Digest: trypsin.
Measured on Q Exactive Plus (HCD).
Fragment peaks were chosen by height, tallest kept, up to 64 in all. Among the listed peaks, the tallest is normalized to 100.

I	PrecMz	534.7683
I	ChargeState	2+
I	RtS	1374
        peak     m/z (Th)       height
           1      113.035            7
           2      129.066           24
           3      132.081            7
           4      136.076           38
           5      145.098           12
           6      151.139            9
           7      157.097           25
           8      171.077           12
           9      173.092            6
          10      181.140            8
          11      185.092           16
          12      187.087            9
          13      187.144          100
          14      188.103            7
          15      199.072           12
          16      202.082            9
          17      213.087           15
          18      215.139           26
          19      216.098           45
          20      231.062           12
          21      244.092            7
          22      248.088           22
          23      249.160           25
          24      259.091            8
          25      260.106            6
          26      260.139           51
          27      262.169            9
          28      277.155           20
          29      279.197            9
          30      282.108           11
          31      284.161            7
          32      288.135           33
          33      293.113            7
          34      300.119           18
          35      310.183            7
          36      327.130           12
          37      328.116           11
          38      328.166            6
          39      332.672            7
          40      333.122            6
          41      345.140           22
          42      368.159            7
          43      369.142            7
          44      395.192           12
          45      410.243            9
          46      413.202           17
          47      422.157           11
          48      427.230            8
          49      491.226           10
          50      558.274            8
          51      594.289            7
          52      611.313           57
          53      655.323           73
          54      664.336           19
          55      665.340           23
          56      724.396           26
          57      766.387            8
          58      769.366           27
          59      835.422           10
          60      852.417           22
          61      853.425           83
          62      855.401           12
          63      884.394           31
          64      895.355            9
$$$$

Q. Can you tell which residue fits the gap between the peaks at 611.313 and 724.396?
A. For a gap of 113.083, the match is leucine or isoleucine (L/I), with residue mass 113.084.

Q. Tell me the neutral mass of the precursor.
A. It comes to 1067.522 Da, via (m/z − 1.00728) × 2.

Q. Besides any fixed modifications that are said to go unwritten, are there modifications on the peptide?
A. Yes. On the peptide: a SILAC label on K9.

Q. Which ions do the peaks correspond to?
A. y_1 +K[+4.0251] = 151.14; y_2 +Q = 279.20; y_5 +SNM = 611.31; y_6 +I = 724.40; b_2 +TN = 216.10; b_3 +E = 345.14; y_2-17 = 262.17; y_5-17 = 594.29; y_7-18 = 835.42; b_2-17 = 199.07; b_3-18 = 327.13; b_3-17 = 328.12; a_2 = 188.10; int. SNM = 333.12

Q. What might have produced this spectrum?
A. TNEISNMQK[+4.0251]
Reliability: 0.99

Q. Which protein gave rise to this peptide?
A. Centromere-associated protein E (CENPE, Q02224), residues 1748 to 1756.

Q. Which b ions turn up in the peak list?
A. b2 and b3.

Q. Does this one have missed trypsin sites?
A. None.

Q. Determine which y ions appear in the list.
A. y1, y2, y5 and y6.